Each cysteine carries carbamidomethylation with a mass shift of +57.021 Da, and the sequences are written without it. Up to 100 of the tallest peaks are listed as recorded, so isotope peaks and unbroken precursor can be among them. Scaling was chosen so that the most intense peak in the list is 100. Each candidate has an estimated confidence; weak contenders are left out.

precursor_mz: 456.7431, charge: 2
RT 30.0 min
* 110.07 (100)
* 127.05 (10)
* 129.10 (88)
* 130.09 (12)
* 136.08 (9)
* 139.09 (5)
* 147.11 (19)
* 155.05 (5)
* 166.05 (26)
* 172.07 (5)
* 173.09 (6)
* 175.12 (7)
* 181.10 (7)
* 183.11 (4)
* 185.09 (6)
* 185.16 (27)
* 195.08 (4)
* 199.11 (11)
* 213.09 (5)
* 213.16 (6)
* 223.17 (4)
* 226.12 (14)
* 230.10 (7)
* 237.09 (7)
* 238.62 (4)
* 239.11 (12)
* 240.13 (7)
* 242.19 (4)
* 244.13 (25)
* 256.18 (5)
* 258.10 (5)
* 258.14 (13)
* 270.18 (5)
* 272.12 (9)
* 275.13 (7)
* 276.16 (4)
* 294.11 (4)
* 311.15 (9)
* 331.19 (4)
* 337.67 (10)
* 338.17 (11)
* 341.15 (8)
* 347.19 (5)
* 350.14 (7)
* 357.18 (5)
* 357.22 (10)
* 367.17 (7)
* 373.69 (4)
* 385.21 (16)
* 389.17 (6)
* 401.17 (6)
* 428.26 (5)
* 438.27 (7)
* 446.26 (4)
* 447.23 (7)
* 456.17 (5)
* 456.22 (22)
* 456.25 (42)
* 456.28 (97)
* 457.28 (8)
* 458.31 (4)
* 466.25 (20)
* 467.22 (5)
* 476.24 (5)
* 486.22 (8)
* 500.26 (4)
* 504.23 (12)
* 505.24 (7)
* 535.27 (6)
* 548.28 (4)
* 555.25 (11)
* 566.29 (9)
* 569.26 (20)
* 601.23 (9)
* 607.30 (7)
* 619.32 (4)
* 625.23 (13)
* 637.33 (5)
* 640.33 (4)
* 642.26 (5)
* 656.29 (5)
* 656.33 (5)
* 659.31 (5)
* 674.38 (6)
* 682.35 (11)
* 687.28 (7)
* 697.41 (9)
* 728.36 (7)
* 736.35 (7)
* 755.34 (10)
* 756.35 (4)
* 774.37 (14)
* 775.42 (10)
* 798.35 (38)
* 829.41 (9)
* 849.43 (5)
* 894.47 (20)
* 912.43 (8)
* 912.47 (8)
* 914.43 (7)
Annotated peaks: 147.11 y1+, 276.16 y2+, 347.19 y3+, 446.26 y4+, 674.38 y6+, 775.42 y7+, 239.11 b2+, 467.22 b4+, 566.29 b5+, 637.33 b6+, 129.10 y1-H2O+, 130.09 y1-NH3+, 258.14 y2-H2O+, 548.28 b5-H2O+, 619.32 b6-H2O+, 110.07 H immonium
Best hit: HTVEVAEK
Estimated probability: 99%
Error: +0.4 ppm | Share of listed intensity explained: 26% | Bond coverage: 6 of 7 | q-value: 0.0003

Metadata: Proteolytic enzyme: trypsin. Run on Orbitrap Exploris 480.